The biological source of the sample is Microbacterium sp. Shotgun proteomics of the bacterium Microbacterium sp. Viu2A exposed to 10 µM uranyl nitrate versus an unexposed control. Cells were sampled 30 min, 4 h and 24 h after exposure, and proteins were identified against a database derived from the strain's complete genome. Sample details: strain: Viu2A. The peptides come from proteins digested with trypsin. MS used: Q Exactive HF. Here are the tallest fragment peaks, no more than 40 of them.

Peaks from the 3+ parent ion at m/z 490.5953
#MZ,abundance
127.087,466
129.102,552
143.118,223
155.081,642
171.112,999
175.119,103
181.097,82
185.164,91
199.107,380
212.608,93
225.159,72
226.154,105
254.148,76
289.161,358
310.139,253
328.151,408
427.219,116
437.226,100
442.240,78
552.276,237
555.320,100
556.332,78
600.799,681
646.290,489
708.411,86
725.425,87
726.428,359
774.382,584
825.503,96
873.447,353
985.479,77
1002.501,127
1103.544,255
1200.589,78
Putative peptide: IGVPTEVKNNENR
Confidence in the match: confident
Next best: none
Modified residues: none
Elemental formula: C61H104N20O22
Bonds covered: 9 of 12
Neutral mass: 1468.764 Da
Fragment assignments:
171.112 → b2
600.799 → y10^2
774.382 → y6
646.290 → y5
328.151 → internal PTE
199.107 → internal PT
289.161 → y2
873.447 → y7
1103.544 → y9
310.139 → internal PTE-H2O
552.276 → y9^2
143.118 → a2
1002.501 → y8
427.219 → internal VPTE
175.119 → y1
437.226 → y7^2
181.097 → internal PT-H2O
1200.589 → y10
985.479 → y8-NH3
Likely also present: GPVGLIGHTK, charge 2, m/z 489.79; its peaks: b2 155.081, b3 254.148, y4 442.240, y5 555.320, y7 725.425